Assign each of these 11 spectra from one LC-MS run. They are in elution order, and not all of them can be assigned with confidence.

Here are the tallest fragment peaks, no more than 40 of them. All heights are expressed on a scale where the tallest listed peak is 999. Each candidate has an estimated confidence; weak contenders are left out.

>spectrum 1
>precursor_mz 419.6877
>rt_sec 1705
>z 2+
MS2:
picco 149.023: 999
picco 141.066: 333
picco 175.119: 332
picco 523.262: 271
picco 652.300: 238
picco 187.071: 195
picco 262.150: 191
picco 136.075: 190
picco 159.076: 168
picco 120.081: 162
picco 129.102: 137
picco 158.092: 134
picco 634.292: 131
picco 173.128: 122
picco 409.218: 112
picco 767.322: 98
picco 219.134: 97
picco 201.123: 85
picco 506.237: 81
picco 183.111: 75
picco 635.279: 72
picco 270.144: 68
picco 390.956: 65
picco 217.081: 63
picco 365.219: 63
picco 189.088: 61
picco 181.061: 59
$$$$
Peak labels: {"175.12": "y1 +R", "262.15": "y2 +S", "409.22": "y3 +F", "523.26": "y4 +N", "652.30": "y5 +E", "767.32": "y6 +D", "187.07": "b2 +AD", "158.09": "y1-NH3", "506.24": "y4-NH3", "634.29": "y5-H2O", "635.28": "y5-NH3", "159.08": "a2", "120.08": "F immonium"}
Assignment: ADENFSR (prob. 99%)
Modifications: none; Elemental formula: C34H51N11O14; Error: -1.0 ppm; Share of listed intensity explained: 47%; Bond coverage: 6 of 6; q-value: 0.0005; Order not fixed by the main ion series: none

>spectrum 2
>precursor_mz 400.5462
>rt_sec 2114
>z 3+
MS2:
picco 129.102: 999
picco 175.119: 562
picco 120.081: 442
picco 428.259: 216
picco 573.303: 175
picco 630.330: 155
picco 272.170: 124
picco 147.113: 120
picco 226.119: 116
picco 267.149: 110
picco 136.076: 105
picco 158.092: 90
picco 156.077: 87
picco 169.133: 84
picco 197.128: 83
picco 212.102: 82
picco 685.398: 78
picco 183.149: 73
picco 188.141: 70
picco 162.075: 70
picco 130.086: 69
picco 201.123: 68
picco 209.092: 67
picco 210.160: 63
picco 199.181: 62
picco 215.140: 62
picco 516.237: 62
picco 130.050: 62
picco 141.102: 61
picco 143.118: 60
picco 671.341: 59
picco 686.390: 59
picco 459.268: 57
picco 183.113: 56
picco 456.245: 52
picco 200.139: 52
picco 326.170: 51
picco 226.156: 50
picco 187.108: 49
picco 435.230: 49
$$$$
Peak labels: {"175.12": "y1 +R", "459.27": "y4 +ANV", "573.30": "y5 +N", "630.33": "y6 +G", "158.09": "y1-NH3"}
Assignment: NGVGNKGNANVR (prob. 85%)
Modifications: none; Elemental formula: C47H82N20O17; Error: +0.1 ppm; Share of listed intensity explained: 21%; Bond coverage: 4 of 11; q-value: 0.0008; Order not fixed by the main ion series: N1-K6, A9-V11

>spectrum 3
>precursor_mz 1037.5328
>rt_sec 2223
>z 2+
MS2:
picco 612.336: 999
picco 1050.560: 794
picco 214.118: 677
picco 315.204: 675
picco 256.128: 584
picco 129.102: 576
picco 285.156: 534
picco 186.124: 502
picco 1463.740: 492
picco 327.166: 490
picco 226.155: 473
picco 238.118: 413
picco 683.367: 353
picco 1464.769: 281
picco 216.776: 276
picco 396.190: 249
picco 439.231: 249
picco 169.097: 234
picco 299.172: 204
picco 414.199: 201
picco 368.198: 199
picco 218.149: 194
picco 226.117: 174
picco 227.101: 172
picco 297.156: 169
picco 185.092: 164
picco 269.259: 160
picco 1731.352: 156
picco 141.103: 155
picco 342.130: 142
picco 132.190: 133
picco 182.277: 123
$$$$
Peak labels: {"218.15": "y2 +KA", "315.20": "y3 +P", "612.34": "y6 +PAE", "683.37": "y7 +A", "1050.56": "y12", "1463.74": "y16", "214.12": "b2 +NV", "285.16": "b3 +A", "186.12": "a2", "141.10": "int AP-CO", "169.10": "int AP", "185.09": "int PS", "226.12": "int QP", "226.16": "int PK", "227.10": "int EP", "238.12": "int APS-H2O", "256.13": "int APS", "297.16": "int QPA", "327.17": "int APSA", "414.20": "int PTSQ", "439.23": "int PAGAAA"}
Assignment: NVAPSAAPTSQPAGAAAPAEPKA (prob. 90%)
Modifications: none; Elemental formula: C89H144N26O31; Error: +0.9 ppm; Share of listed intensity explained: 78%; Bond coverage: 8 of 22; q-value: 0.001; Order not fixed by the main ion series: N1-V2, P4-A7, P8-Q11, P12-A16, P18-E20, K22-A23

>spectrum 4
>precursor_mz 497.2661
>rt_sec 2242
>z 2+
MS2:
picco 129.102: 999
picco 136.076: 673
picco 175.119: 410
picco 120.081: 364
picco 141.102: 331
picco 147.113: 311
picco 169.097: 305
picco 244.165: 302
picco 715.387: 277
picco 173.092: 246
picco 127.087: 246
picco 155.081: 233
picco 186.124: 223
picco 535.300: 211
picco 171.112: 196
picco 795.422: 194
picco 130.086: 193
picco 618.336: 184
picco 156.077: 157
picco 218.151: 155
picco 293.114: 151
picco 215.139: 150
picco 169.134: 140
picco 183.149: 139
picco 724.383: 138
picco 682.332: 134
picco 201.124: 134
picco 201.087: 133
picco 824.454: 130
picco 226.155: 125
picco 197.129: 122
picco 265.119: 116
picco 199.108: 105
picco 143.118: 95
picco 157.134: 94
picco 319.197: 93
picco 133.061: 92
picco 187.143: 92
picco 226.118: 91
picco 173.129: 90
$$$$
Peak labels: {"147.11": "y1 +K", "218.15": "y2 +A", "319.20": "y3 +T", "724.38": "y6 +LEY", "795.42": "y7 +A", "199.11": "b2 +TP", "129.10": "y1-H2O", "130.09": "y1-NH3", "201.12": "y2-NH3", "171.11": "a2", "136.08": "Y immonium"}
Assignment: TPALEYTAK (prob. 99%)
Modifications: none; Elemental formula: C45H72N10O15; Error: -0.2 ppm; Share of listed intensity explained: 37%; Bond coverage: 5 of 8; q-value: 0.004; Order not fixed by the main ion series: T1-P2, L4-Y6

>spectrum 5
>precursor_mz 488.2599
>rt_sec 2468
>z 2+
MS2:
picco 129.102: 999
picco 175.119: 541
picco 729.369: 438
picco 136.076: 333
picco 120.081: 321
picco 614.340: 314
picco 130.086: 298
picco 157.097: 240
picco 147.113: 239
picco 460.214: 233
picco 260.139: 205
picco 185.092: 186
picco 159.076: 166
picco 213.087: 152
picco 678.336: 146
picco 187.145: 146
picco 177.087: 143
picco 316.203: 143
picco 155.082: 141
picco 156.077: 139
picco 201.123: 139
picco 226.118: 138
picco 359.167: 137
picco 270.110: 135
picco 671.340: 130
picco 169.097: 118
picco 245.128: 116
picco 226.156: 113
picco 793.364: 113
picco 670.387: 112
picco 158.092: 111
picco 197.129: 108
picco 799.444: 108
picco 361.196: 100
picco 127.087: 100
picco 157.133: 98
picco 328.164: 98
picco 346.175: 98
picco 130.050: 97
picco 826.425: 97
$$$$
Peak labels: {"177.09": "y2 +AS", "226.16": "b2 +KP", "670.39": "b6", "799.44": "b7 +E", "159.08": "y2-H2O", "120.08": "F immonium"}
Assignment: KPPFTVEAS (prob. 60%)

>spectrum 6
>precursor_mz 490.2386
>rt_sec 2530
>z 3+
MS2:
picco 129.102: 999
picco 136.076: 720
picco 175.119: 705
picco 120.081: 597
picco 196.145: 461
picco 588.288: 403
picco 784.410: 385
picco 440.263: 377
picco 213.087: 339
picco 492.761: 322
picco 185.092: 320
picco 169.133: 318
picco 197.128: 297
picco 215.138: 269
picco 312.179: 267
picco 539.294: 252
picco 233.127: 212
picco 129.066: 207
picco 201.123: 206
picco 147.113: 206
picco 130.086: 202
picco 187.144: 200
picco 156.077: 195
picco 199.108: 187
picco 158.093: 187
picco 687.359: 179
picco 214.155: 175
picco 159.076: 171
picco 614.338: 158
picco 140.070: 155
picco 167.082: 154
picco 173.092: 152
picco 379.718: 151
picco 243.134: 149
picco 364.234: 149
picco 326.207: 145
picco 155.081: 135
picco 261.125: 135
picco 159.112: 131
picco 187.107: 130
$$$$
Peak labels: {"175.12": "y1 +R", "312.18": "y2 +H", "588.29": "y4 +FE", "687.36": "y5 +V", "784.41": "y6 +P", "158.09": "y1-NH3", "213.09": "b2-H2O", "120.08": "F immonium"}
Assignment: ETIEPDPVFEHR (prob. 75%)

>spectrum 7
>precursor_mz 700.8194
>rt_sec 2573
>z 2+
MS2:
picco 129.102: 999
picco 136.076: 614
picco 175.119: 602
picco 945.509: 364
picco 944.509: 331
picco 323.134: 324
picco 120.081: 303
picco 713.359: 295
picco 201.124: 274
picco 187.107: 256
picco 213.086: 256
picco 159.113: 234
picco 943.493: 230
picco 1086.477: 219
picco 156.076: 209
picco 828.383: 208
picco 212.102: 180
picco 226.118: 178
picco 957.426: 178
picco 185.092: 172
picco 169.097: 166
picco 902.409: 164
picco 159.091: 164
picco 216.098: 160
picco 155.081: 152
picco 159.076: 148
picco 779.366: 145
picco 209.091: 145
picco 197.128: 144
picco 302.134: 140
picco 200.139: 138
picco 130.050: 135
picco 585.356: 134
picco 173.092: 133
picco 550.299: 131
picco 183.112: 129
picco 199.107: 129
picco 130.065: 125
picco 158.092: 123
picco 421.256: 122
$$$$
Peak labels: {"175.12": "y1 +R", "421.26": "y3 +VF", "550.30": "y4 +E", "713.36": "y5 +Y", "828.38": "y6 +D", "957.43": "y7 +E", "1086.48": "y8 +E", "187.11": "b2 +VS", "158.09": "y1-NH3", "169.10": "b2-H2O", "159.11": "a2", "120.08": "F immonium", "136.08": "Y immonium"}
Assignment: VSQEEDYEVFR (prob. 99%)
Modifications: none; Elemental formula: C61H89N15O23; Error: -0.9 ppm; Share of listed intensity explained: 37%; Bond coverage: 8 of 10; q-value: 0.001; Order not fixed by the main ion series: V1-S2, V9-F10

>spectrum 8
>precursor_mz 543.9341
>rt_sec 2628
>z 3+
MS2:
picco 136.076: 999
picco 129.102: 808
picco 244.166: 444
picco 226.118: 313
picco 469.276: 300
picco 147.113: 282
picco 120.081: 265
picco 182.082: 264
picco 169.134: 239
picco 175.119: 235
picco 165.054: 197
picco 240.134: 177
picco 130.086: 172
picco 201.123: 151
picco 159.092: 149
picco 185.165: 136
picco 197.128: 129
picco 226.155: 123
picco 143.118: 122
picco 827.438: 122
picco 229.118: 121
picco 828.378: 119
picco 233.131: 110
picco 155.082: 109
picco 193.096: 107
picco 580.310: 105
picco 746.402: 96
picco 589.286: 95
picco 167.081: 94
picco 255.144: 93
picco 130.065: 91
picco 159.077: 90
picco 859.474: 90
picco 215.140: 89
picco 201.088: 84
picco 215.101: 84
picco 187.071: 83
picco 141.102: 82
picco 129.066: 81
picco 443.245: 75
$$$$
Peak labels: {"147.11": "y1 +K", "244.17": "y2 +P", "469.28": "y4 +PQ", "828.38": "y7 +DDE", "443.25": "b3 +QKW", "129.10": "y1-H2O", "130.09": "y1-NH3", "226.16": "y2-H2O", "580.31": "y5-H2O", "240.13": "b2-NH3", "120.08": "b2-H2O^2", "589.29": "b4-NH3", "169.13": "int PV-CO", "197.13": "int PV", "215.10": "int VD", "226.12": "int PQ", "136.08": "Y immonium", "159.09": "W immonium"}
Assignment: QKWYPVDDEPQPK (prob. 90%)
Modifications: none; Elemental formula: C75H108N18O23; Error: -1.8 ppm; Share of listed intensity explained: 65%; Bond coverage: 5 of 12; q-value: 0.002; Order not fixed by the main ion series: Q1-W3, Y4-V6, D7-E9, P10-Q11

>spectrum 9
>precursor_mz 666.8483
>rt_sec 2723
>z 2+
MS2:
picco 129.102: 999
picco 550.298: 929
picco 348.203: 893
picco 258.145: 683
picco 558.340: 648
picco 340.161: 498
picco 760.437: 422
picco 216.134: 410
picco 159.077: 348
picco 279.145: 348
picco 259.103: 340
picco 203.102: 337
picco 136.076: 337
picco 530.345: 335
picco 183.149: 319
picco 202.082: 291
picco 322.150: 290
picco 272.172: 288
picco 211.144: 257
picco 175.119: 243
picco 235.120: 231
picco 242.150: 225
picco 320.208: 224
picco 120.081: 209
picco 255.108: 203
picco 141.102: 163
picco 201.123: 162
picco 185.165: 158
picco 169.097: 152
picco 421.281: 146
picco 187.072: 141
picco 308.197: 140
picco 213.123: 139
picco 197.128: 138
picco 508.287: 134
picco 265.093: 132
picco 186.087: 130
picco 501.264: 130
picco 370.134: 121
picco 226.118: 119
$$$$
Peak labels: {"203.10": "y2 +PS", "340.16": "y3 +H", "550.30": "y5 +PI", "760.44": "y7 +PI", "202.08": "b2 +SN", "259.10": "b3 +G", "322.15": "y3-H2O", "370.13": "b4-NH3", "308.20": "int PIP", "348.20": "int PIH", "421.28": "int PIPI", "558.34": "int PIPIH"}
Assignment: SNGQSVPIPIHPS (prob. 70%); or SNGQSVPIPLHPS (prob. 25%)
These differ only by I and L, which have the same mass.

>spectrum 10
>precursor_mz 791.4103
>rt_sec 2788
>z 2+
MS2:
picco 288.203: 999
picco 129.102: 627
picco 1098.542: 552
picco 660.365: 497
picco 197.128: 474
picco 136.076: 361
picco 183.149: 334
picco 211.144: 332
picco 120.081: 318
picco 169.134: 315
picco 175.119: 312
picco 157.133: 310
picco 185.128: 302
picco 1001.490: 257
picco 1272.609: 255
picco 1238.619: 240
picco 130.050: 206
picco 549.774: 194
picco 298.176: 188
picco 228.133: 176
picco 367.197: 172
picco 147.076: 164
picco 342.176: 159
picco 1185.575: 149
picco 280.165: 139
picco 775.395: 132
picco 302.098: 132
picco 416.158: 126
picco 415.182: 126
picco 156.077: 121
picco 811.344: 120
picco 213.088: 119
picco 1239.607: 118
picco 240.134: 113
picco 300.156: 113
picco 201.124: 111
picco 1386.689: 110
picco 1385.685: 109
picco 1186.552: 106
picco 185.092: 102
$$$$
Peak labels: {"175.12": "y1 +R", "288.20": "y2 +L", "660.37": "y6", "775.40": "y7 +D", "1001.49": "y9 +PE", "1098.54": "y10 +P", "549.77": "y10^2", "1185.58": "y11 +S", "1272.61": "y12 +S", "1385.69": "y13 +L", "197.13": "b2 +VP", "169.13": "a2", "183.15": "int PL-CO", "185.09": "int SP", "201.12": "int LS", "211.14": "int PL", "280.17": "int PLS-H2O", "298.18": "int PLS", "302.10": "int EDG", "415.18": "int EDGI", "1386.69": "y13 isotope"}
Assignment: VPLSSPPEDGISDLR (prob. 99%)
Modifications: none; Elemental formula: C68H112N18O25; Error: +0.9 ppm; Share of listed intensity explained: 59%; Bond coverage: 9 of 14; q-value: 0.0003; Order not fixed by the main ion series: V1-P2, P7-E8, G10-D13

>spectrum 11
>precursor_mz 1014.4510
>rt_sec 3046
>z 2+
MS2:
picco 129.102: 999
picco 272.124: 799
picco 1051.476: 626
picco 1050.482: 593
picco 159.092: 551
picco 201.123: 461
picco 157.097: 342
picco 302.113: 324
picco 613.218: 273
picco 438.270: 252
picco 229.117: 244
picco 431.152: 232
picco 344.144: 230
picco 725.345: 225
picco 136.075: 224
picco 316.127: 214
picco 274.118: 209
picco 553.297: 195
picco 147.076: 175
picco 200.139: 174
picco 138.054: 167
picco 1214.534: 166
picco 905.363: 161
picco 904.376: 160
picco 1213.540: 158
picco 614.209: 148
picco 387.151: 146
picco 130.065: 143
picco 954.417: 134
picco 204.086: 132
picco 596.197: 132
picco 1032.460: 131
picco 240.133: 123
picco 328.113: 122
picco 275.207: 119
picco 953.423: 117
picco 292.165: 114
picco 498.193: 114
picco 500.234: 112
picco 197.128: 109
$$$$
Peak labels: {"275.21": "y2 +KK", "438.27": "y3 +Y", "553.30": "y4 +D", "725.35": "y6 +GD", "953.42": "y9 +GGN", "1050.48": "y10 +P", "1213.54": "y11 +Y", "157.10": "b2 +GV", "272.12": "b3 +D", "500.23": "b5 +ID", "129.10": "a2", "201.12": "int DI-CO", "229.12": "int DI", "274.12": "int DW-CO", "292.17": "int YK", "302.11": "int DW", "316.13": "int WE", "344.14": "int DID", "431.15": "int DWE", "498.19": "int PGGNGD", "136.08": "Y immonium", "159.09": "W immonium", "1214.53": "y11 isotope"}
Assignment: GVDIDWEYPGGNGDDYKK (prob. 99%)
Modifications: none; Elemental formula: C90H126N22O32; Error: -1.7 ppm; Share of listed intensity explained: 70%; Bond coverage: 10 of 17; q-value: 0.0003; Order not fixed by the main ion series: G1-V2, I4-D5, W6-E7, G10-N12, G13-D14

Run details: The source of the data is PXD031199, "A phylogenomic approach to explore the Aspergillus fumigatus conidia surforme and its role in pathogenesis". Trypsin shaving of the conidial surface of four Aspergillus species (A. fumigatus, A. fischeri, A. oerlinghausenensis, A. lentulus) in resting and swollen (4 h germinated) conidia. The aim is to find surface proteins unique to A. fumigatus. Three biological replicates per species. Sample details: material: conidial surface peptides (trypsin shaving); medium: potato dextrose agar. Digestion: trypsin. Instrument for these spectra: Q Exactive HF.